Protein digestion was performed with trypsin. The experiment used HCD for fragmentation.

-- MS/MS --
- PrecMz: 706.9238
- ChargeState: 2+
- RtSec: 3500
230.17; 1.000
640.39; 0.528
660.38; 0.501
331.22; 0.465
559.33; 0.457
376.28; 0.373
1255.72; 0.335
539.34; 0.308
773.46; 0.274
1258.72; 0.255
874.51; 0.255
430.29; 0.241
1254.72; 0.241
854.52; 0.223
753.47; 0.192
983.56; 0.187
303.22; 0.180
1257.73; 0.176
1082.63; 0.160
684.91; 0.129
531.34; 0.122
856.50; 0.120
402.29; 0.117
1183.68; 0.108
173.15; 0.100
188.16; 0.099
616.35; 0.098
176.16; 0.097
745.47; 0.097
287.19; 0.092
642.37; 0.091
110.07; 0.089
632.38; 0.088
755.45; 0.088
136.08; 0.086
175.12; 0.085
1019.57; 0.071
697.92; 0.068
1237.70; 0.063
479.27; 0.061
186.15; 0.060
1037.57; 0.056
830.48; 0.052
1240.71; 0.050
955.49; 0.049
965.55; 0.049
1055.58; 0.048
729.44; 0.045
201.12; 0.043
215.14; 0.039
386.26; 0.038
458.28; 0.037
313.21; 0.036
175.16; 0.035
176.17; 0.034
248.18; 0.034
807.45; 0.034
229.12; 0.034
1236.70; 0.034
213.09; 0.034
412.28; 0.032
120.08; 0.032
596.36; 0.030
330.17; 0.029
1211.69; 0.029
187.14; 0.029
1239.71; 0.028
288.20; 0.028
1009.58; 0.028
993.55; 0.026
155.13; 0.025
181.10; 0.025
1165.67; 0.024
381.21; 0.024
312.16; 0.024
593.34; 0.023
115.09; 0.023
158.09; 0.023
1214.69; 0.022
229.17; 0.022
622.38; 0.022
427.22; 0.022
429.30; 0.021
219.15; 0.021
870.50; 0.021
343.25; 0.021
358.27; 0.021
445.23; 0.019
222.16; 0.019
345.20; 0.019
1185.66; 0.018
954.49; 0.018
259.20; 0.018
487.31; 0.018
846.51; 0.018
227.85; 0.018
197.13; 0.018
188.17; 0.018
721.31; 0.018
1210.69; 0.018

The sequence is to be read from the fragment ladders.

Precursor m/z 706.9238, charge 2+, neutral mass 1411.833 Da.

Take water plus a proton (19.018) as the start and read the y series from the C-terminus:
y1 376.28: +357.26 = K(+229.16)
y2 539.34: +163.06 = Y
y3 640.39: +101.05 = T
y4 753.47: +113.08 = L/I
y5 854.52: +101.05 = T
y6 983.56: +129.04 = E
y7 1082.63: +99.07 = V
From the final y ion to the full peptide (MH+): 330.21 = T with the terminal +229.16

b series, N-terminal end first, starting from the mass of a proton (1.007):
b1 331.22: +330.21 = T with the terminal +229.16
b2 430.29: +99.07 = V
b3 559.33: +129.04 = E
b4 660.38: +101.05 = T
b5 773.46: +113.08 = L/I
b6 874.51: +101.05 = T
b7 1037.57: +163.06 = Y
Spacing between the final b ion and MH+ minus water: 357.26 = K(+229.16)

Answer: the peptide is [+229.1629]-TVETITYK[+229.1629], with calculated mass 1411.833 Da. The masses do not tell L from I, so that choice is not read from the ladders.

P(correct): 99%
Identified fragments: 230.17: tag ion, 640.39: y3, 660.38: b4, 331.22: b1, 559.33: b3, 376.28: y1, 539.34: y2, 773.46: b5, 874.51: b6, 430.29: b2, 854.52: y5, 753.47: y4, 983.56: y6, 303.22: a1, 1082.63: y7, 531.34: a3, 856.50: b6-H2O, 402.29: a2, 745.47: a5, 642.37: b4-H2O, 632.38: a4, 755.45: b5-H2O, 136.08: Imm-Y, 1019.57: b7-H2O, 697.92: p-H2O 2+, 1037.57: b7, 965.55: y6-H2O, 201.12: int VE-CO, 215.14: int TI, 229.12: int VE, 412.28: b2-H2O, 330.17: int VET, 187.14: int TI-CO, 1009.58: a7, 312.16: int VET-H2O, 622.38: y3-H2O, 358.27: y1-H2O, 445.23: int ETIT, 846.51: a6, 197.13: int TI-H2O